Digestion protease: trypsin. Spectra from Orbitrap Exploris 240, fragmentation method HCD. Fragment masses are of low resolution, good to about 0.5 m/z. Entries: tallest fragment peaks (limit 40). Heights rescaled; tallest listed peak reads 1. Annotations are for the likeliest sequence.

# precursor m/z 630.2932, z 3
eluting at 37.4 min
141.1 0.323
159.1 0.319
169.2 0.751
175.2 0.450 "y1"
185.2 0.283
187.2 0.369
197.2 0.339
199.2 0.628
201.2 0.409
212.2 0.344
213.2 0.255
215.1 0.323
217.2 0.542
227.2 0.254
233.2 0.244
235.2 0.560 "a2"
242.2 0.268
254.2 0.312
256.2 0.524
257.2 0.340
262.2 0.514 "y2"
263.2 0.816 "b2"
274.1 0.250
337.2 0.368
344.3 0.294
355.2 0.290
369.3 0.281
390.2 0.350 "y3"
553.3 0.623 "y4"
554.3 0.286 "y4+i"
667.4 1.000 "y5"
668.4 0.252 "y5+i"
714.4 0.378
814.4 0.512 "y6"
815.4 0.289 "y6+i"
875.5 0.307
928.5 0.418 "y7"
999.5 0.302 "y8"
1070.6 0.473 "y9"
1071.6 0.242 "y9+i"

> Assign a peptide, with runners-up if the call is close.
1. FDMPVGTAAANFNYQSR: 0.99

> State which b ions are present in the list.
b2.

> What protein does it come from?
Dolichyl-diphosphooligosaccharide--protein glycosyltransferase subunit 2 (LOC412045, A0A7M7LQ41), residues 495 to 511.